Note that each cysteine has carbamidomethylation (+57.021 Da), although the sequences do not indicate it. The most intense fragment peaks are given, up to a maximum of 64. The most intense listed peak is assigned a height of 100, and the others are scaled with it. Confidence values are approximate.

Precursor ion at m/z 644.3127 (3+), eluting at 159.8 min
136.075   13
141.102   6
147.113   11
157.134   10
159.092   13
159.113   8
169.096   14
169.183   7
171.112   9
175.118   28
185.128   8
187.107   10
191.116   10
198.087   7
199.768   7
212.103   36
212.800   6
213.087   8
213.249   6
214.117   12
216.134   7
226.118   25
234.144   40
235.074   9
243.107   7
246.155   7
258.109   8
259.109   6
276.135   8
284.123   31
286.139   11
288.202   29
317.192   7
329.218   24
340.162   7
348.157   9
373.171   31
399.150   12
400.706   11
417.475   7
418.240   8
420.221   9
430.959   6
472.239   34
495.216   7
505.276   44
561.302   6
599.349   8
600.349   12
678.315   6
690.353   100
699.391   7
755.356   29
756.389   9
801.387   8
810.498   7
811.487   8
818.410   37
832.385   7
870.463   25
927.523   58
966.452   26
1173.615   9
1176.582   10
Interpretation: VSGLDPADPNFQGQSTAAR (prob. 99%)
PTMs: none | Formula: C81H127N25O30 | Calculated mass: 1929.9181 Da | Error: -0.9 ppm | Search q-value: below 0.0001 | Protein: Lipase domain-containing protein (TRIADDRAFT_64061, B3S1S5) | Location: 189-207 | Residues the ladder does not order: V1-S2, G3-D5, P6-D8, P9-N10, G13-Q14
Ion assignments:
a2	159.113
b2-H2O	169.096
internal GL	171.112
y1	175.118
b2	187.107
internal PN	212.103
internal DP	213.087
a3	216.134
b3-H2O	226.118
y2	246.155
internal FQ	276.135
internal DPA	284.123
internal GLD	286.139
y3	317.192
internal SGLD	373.171
internal DPAD	399.150
y8-H2O²⁺	400.706
y4	418.240
b5	472.239
internal PADPN	495.216
y5	505.276
y7	690.353
b8	755.356
y8-NH3	801.387
y8	818.410
b10	966.452
y11	1176.582

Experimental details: Sample species: Trichoplax sp. H2. Conditions of this sample: material: whole animals. Peptides were generated by digestion with trypsin. Instrument = Q Exactive; fragmentation = HCD.